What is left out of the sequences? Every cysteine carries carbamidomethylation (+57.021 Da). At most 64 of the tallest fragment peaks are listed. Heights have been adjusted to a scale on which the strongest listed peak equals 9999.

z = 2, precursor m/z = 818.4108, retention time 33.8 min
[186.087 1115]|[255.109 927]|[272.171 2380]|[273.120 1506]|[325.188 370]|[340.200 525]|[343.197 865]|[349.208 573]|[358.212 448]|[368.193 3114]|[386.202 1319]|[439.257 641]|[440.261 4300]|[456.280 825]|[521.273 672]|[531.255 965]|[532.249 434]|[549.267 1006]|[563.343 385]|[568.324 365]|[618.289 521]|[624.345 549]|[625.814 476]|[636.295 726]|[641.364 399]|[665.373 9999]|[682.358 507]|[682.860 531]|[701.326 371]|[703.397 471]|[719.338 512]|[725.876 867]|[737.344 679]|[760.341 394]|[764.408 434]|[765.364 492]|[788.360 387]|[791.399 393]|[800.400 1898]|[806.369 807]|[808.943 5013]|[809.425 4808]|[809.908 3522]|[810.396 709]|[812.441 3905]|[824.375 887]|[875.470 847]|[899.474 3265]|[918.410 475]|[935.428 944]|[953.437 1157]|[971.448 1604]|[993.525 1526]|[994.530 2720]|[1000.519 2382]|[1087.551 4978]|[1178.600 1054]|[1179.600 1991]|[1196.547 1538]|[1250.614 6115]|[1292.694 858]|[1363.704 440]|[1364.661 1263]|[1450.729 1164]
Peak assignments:
272.17 → y2 +PR
440.26 → y4 +PA
568.32 → y5 +Q
665.37 → y6 +P
812.44 → y7 +F
899.47 → y8 +S
1000.52 → y9 +T
1087.55 → y10 +S
1250.61 → y11 +Y
625.81 → y11^2+
1363.70 → y12 +I
682.36 → y12^2+
1450.73 → y13 +S
725.88 → y13^2+
186.09 → b2 +GQ
273.12 → b3 +S
386.20 → b4 +I
549.27 → b5 +Y
636.30 → b6 +S
737.34 → b7 +T
824.38 → b8 +S
971.45 → b9 +F
1196.55 → b11 +PQ
1364.66 → b13 +PA
255.11 → b3-18
368.19 → b4-18
531.26 → b5-18
618.29 → b6-18
719.34 → b7-18
806.37 → b8-18
953.44 → b9-18
521.27 → a5
682.86 → y12^2+ iso1
Leading candidate: GQSIYSTSFPQPAPR
Estimated confidence: 99%
Chemical formula: C73H110N20O23
Theoretical neutral mass: 1634.8053 Da
Precursor error: +1.1 ppm
Backbone bonds with an ion: 11 of 14
Observed mass: 1634.807 Da

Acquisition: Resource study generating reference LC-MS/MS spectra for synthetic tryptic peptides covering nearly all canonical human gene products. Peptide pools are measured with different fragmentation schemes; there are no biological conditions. Conditions of this sample: run type: standard. Which fragmentation method? HCD. Sample: chemically synthesised peptides.